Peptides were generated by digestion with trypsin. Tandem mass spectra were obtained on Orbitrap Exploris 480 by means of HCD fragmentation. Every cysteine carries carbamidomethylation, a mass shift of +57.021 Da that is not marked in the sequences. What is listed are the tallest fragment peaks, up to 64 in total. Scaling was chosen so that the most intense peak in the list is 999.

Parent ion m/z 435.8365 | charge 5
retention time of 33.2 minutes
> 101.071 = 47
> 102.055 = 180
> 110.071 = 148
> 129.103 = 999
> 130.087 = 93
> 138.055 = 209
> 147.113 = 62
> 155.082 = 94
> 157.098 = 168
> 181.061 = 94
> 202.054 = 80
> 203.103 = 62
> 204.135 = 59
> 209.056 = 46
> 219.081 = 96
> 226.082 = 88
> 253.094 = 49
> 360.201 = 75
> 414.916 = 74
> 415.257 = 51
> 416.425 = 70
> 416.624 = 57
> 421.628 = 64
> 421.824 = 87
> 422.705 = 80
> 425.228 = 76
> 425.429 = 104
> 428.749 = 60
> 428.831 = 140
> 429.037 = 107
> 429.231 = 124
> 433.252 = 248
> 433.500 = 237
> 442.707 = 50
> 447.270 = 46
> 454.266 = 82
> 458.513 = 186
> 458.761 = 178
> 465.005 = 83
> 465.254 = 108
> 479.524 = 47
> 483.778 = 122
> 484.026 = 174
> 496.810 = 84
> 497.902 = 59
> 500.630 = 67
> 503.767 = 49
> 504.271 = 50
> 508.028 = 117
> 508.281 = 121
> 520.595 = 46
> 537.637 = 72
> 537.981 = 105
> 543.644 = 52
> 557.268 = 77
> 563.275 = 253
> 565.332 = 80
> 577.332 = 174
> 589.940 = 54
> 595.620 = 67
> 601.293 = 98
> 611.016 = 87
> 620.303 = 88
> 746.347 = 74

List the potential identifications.
ENTTTEKEIHVEKHRVPK (secure)

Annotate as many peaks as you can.
y1 147.113
y7^2 447.270
y8^2 496.810
y9^2 565.332
y10^3 414.916
y12^3 500.630
y13^3 543.644
y14^3 577.332
y15^3 611.016
y1-H2O 129.103
y1-NH3 130.087
b2-H2O 226.082
a1 102.055
H immonium 110.071

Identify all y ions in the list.
y1, y7, y8, y9, y10, y12, y13, y14 and y15.

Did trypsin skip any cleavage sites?
The sequence shows 3: after K7, K13 and R15.

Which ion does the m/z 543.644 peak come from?
m/z 543.644 represents y13^3, namely the last 13 residues (EKEIHVEKHRVPK), charge 3+.